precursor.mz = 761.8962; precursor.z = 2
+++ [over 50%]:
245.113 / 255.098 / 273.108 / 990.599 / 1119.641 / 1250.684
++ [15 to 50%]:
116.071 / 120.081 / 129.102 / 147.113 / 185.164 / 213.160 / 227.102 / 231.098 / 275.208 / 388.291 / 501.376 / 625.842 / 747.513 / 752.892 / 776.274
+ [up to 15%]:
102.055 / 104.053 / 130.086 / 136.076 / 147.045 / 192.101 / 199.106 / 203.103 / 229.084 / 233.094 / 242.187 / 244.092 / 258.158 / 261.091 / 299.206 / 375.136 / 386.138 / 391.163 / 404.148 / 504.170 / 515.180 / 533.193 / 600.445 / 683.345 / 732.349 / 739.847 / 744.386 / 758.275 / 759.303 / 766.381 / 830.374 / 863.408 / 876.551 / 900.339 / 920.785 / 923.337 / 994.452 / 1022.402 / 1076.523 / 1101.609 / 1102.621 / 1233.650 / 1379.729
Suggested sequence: (+42.01)-TEMENEFVLIKK, high, 99%
Mods: acetylation on the N-terminus; Molecular formula: C68H111N15O22S; Explained intensity: 82%; Bond coverage: 11 of 11; Organism: Homo sapiens; Observed mass: 1521.778 Da
Annotation: y1 147.113; y2 275.208; y3 388.291; y4 501.376; y5 600.445; y6 747.513; y7 876.551; y8 990.599; y9 1119.641; y10 1250.684; y10^2+ 625.842; y11 1379.729; b2 273.108; b3 404.148; b4 533.193; b6 776.274; b7 923.337; b8 1022.402; y1-18 129.102; y1-17 130.086; y9-17 1102.621; y10-17 1233.650; b2-18 255.098; b3-18 386.138; b4-18 515.180; b6-18 758.275; a1 116.071; a2 245.113; prec-18^2+ 752.892; internal-VL-28 185.164; internal-VL 213.160; internal-EM-28 233.094; internal-IK 242.187; internal-EN 244.092; internal-EM 261.091; internal-MEN 375.136; internal-NEF 391.163; imm(E) 102.055; imm(M) 104.053; imm(F) 120.081

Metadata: The sample was sourced from Homo sapiens. The digest was prepared with trypsin. Which fragmentation method? HCD.